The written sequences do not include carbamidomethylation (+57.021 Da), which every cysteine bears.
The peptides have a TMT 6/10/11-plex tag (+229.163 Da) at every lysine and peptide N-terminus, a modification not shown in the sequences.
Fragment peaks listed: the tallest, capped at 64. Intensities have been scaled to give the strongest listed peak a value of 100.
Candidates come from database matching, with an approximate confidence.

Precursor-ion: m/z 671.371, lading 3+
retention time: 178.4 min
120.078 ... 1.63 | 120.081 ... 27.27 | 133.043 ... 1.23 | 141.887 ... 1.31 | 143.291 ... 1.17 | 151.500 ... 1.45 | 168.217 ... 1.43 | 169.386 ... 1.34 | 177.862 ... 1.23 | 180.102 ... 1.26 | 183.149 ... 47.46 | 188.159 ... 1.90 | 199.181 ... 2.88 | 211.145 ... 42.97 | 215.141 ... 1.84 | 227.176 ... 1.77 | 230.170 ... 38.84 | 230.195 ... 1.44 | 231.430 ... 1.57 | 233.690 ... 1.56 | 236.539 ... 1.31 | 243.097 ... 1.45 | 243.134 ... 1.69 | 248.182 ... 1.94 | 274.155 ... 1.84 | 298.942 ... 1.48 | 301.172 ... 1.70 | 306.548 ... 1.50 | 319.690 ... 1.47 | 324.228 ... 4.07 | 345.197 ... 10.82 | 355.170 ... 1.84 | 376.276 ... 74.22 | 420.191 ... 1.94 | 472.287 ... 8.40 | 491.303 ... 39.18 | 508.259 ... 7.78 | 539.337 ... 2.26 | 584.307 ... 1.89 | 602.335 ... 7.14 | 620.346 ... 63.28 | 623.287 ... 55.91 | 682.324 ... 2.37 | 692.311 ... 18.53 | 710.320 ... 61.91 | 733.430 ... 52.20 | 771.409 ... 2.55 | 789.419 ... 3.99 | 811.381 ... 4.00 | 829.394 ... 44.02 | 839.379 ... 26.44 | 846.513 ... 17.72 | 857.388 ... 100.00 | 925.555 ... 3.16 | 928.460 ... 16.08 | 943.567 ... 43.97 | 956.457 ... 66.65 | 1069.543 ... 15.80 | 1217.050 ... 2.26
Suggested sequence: DYDSFVLPLLEDK - firm
PTMs: only the fixed ones; Share of listed intensity explained: 95%; Species: Homo sapiens; Precursor neutral mass: 2011.091 Da
Assignments: y1 at 376.276, y2 at 491.303, y3 at 620.346, y4 at 733.430, y5 at 846.513, y6 at 943.567, y6^2+ at 472.287, b1 at 345.197, b2 at 508.259, b3 at 623.287, b4 at 710.320, b5 at 857.388, b6 at 956.457, b7 at 1069.543, y3-H2O at 602.335, y6-H2O at 925.555, b4-H2O at 692.311, b5-H2O at 839.379, a4 at 682.324, a5 at 829.394, a6 at 928.460, int LP-CO at 183.149, int LL-CO at 199.181, int LP at 211.145, int LE-CO at 215.141, int LL at 227.176, int LE at 243.134, int LPL at 324.228, immonium F at 120.081, cleaved tag at 230.170

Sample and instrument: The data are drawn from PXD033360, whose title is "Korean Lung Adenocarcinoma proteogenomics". Species: Homo sapiens. Experimental condition: material: lung tissue; clinical group: never-smoker lung adenocarcinoma without EGFR or ALK alteration; extract: tryptic peptides, high-pH reversed-phase fraction, global proteome; fraction: 17. The enzyme used for digestion was trypsin. MS2 spectra: HCD, acquired on Q Exactive.